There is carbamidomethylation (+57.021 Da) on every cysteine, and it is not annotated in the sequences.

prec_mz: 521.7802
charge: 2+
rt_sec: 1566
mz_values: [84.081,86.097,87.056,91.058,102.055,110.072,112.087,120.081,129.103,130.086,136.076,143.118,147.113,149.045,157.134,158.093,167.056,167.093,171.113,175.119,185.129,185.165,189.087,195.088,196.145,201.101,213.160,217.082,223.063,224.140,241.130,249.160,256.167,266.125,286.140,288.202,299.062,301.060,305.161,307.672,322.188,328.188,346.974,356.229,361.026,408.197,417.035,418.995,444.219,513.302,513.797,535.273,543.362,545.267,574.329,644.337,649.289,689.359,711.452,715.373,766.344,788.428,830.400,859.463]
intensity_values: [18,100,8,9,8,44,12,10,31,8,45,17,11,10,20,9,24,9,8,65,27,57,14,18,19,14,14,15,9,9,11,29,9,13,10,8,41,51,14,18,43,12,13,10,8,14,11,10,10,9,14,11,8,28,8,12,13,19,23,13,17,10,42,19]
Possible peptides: {"LVDAVTGPDR": "confident"}
PTMs: none; Theoretical neutral mass: 1041.5455 Da; Mass error: +0.4 ppm; Backbone bonds with an ion: 6 of 9; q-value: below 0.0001; Source protein: Cell division protein (ftsI, Q0RNP7); Residues: 649-658; Species: Frankia alni; Measured neutral mass: 1041.546 Da
Matched peaks:
immonium L/I	86.097
y1	175.119
a2	185.165
y8	830.400
y5	545.267
b2	213.160
y7	715.373
immonium R-NH3	112.087
b3	328.188
y6	644.337
y4	444.219
internal VDA	286.140
y1-NH3	158.093

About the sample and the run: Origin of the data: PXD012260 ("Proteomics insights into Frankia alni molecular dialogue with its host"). Material from Frankia alni ACN14a was analysed. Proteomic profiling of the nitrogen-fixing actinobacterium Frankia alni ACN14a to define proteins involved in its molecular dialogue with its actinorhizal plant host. Recorded for this sample: strain: ACN14a. The enzyme used for digestion was trypsin. Which instrument? Q Exactive.